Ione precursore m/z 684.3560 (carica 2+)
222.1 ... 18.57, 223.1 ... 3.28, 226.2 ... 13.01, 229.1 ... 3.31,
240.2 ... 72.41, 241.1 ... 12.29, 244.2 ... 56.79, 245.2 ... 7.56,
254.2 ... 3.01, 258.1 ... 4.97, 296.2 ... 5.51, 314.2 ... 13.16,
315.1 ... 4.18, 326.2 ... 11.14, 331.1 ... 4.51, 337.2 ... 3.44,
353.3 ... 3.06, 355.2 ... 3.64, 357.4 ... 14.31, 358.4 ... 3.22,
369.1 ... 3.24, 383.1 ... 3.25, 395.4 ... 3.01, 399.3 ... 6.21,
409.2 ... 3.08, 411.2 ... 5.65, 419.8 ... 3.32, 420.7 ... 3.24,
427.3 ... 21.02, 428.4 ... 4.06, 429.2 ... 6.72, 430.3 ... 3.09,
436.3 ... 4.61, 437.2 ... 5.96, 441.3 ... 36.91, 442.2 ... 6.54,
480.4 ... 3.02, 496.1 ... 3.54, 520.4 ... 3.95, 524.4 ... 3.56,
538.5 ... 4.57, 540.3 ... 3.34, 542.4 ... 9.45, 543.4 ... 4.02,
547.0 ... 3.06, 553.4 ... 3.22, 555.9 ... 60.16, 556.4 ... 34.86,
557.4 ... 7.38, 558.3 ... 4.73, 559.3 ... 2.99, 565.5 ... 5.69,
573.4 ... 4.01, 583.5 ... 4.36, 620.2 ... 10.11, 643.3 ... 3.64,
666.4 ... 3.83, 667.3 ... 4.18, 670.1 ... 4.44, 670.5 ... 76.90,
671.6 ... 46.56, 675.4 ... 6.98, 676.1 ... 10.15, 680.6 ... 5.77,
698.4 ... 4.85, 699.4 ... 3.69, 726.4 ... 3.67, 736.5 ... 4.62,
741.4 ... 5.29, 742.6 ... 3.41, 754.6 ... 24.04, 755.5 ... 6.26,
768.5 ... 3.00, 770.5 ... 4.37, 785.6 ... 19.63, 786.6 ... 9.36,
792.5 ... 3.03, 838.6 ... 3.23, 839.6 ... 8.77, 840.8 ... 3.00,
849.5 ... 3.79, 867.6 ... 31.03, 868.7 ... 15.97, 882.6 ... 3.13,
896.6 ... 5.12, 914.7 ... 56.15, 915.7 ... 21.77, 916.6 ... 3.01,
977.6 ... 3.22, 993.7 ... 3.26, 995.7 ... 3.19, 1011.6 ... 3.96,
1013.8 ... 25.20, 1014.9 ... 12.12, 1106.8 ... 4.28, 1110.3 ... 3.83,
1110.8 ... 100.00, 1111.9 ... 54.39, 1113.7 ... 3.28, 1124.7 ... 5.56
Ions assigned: 244.2 (y2 +PK); 357.4 (y3 +L); 573.4 (y5 +SE); 670.5 (y6 +P); 785.6 (y7 +D); 914.7 (y8 +E); 1013.8 (y9 +V); 1110.8 (y10 +P); 555.9 (y10++); 620.2 (y11++ +K); 355.2 (b3 +EKP); 583.5 (b5 +VE); 698.4 (b6 +D); 882.6 (b8 +PS); 1011.6 (b9 +E); 1124.7 (b10 +L); 226.2 (y2-H2O); 768.5 (y7-NH3); 896.6 (y8-H2O); 995.7 (y9-H2O); 240.2 (b2-H2O); 337.2 (b3-H2O); 436.3 (b4-H2O); 565.5 (b5-H2O); 993.7 (b9-H2O); 1106.8 (b10-H2O); 358.4 (y3 M+1); 786.6 (y7 M+1); 915.7 (y8 M+1); 1014.9 (y9 M+1); 1111.9 (y10 M+1)
Candidates, best first:
1. EKPVEDPSELPK (confidence 99%)
Precursor mass error: -0.4 ppm
Explained intensity: 56%
Measured neutral mass: 1366.697 Da
Specificity: one end was not made by the enzyme

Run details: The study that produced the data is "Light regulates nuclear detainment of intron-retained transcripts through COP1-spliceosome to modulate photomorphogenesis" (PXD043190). The sample analysed here came from Arabidopsis thaliana. The study asks how light and the E3 ligase COP1 control intron retention and nuclear detainment of intron-retained transcripts through the spliceosome during Arabidopsis seedling photomorphogenesis. For this proteomics part, tagged dominant cop1-6 suppressor proteins (DCS1–DCS6) were immunoprecipitated from overexpression lines, and co-purified proteins were identified to define the DCS interactomes and their links to the spliceosome. Conditions of this sample: genotype: DCS4 overexpression (Flag tag); treatment: immunoprecipitation bait DCS4 (Flag tag). Enzymatic digestion was performed using trypsin. Setup: Orbitrap Fusion, HCD. Fragment masses are of low resolution, good to about 0.5 m/z.